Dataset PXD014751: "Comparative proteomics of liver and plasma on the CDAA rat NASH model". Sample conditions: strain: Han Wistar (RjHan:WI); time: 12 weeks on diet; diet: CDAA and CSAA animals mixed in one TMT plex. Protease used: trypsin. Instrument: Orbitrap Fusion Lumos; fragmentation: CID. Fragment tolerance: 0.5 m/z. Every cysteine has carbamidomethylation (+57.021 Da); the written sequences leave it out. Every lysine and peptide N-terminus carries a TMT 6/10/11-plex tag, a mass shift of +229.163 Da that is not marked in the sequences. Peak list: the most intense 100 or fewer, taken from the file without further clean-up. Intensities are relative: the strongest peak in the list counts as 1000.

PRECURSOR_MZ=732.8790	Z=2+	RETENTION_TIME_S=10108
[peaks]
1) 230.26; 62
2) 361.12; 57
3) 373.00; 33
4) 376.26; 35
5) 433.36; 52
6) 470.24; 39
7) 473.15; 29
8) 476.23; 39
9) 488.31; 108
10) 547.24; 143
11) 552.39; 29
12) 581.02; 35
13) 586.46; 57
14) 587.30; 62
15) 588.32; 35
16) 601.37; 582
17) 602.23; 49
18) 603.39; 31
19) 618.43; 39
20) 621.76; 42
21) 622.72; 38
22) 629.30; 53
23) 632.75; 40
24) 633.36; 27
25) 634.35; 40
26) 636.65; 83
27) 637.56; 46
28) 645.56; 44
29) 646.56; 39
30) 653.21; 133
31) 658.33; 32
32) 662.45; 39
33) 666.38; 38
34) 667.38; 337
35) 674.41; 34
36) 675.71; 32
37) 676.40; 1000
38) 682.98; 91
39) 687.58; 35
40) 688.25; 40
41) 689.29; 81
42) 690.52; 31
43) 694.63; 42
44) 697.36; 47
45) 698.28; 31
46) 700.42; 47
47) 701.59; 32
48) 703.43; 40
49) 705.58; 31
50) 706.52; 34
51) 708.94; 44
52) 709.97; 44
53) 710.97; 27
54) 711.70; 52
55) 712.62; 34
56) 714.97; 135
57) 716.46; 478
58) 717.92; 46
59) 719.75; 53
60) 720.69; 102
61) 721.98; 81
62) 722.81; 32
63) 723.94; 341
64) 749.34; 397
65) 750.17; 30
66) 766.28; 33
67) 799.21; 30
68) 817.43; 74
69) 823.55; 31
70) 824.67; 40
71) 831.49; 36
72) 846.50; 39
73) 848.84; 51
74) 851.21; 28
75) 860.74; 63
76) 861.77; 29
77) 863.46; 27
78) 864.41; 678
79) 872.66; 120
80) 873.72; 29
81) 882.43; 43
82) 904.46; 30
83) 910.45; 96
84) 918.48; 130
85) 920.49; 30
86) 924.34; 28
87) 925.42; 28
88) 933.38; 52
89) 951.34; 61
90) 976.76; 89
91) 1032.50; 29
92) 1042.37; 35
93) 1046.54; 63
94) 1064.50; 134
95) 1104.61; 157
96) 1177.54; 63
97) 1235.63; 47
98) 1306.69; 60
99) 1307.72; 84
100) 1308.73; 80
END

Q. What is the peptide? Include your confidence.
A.
1) MGESDDSILRL: 99%

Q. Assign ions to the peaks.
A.
ion	m/z
y5	601.37
y6	716.46
y7	831.49
y8	918.48
y10	1104.61
b3	547.24
b4	634.35
b5	749.34
b6	864.41
b7	951.34
b8	1064.50
b9	1177.54
b10++	667.38
b7-H2O	933.38
b8-H2O	1046.54
p-H2O++	723.94
y5 M+1	602.23
b5 M+1	750.17